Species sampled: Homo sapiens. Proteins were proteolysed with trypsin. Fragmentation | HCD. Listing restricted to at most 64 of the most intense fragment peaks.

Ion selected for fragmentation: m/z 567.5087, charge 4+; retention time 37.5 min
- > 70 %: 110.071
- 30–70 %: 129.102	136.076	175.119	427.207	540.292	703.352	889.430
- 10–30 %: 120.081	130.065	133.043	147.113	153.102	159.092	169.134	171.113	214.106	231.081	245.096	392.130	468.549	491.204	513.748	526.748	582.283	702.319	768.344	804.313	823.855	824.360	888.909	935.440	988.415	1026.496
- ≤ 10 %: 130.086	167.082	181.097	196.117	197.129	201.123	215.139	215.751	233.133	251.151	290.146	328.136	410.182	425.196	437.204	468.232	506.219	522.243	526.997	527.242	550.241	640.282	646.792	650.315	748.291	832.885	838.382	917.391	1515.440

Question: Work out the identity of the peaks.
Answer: 175.12: y1, 290.15: y2, 427.21: y3, 214.11: y3 2+, 540.29: y4, 703.35: y5, 889.43: y6, 1026.50: y7, 513.75: y7 2+, 582.28: y8 2+, 646.79: y9 2+, 768.34: y11 2+, 888.91: y13 2+, 197.13: b2, 491.20: b4, 410.18: y3-NH3, 702.32: y10-NH3 2+, 823.86: y12-NH3 2+, 169.13: a2, 245.10: internal PM(ox), 251.15: internal LH, 392.13: internal PM(ox)M(ox), 110.07: H immonium, 136.08: Y immonium, 159.09: W immonium, 824.36: y12-NH3 2+ iso1

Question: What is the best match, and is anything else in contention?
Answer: VPM(ox)M(ox)LQDQEHHWYLHDR (prob. 0.99)

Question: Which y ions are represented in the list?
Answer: y1, y2, y3, y4, y5, y6, y7, y8, y9, y11 and y13.

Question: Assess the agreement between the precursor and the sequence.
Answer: That is an error of +0.4 ppm, since the calculated m/z is 567.5085.

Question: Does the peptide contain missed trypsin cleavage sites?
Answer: None.